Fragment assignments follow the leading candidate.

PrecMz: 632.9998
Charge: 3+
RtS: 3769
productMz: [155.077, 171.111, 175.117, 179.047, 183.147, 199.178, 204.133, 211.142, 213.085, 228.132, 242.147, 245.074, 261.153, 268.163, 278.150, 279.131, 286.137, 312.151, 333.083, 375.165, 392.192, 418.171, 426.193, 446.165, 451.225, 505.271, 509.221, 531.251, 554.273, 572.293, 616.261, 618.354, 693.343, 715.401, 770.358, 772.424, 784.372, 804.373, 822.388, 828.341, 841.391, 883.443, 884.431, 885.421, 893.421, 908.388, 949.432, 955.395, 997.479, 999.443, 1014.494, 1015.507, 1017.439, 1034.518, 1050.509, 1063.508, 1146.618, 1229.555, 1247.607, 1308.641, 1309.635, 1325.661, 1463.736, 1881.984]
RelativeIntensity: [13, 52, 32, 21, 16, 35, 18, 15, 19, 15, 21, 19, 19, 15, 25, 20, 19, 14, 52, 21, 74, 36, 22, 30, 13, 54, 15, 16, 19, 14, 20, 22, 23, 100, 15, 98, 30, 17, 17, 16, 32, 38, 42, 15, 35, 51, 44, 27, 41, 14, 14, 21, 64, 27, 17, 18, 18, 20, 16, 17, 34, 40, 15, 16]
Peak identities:
ion	m/z
b2	171.111
internal-GPL	268.163
y2	278.150
b3	286.137
internal-PDV	312.151
y3-NH3	375.165
y3	392.192
b5-H2O	426.193
y4	505.271
b11-H2O++	554.273
b6	572.293
y5	618.354
y6	715.401
y7	772.424
b8	784.372
b9	883.443
b10	997.479
y12-NH3	1308.641
y12	1325.661
Proposed sequence: LGDGTKPDVNQGPLINMK, firm
PTMs: none
Share of listed intensity explained: 40%
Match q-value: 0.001
Source protein: Aldehyde dehydrogenase domain-containing protein (g.20142, A0A1B6FCG2)

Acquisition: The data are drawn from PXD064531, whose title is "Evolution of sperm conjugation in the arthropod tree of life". Spermatostyles microdissected from seminal vesicles, sperm removed, solubilised in Laemmli buffer, separated by SDS-PAGE into 4 slices, in-gel trypsin digestion; nanoLC C18 90 min gradient on Orbitrap Fusion Lumos, data-dependent top-20 CID MS/MS. Sample details: organism: Cuerna striata; material: spermatostyles (pooled from several males); extract: SDS-PAGE gel slice, in-gel tryptic digest; fraction: gel slice 3. Protease used: trypsin. Note that the instrument was Orbitrap Fusion Lumos.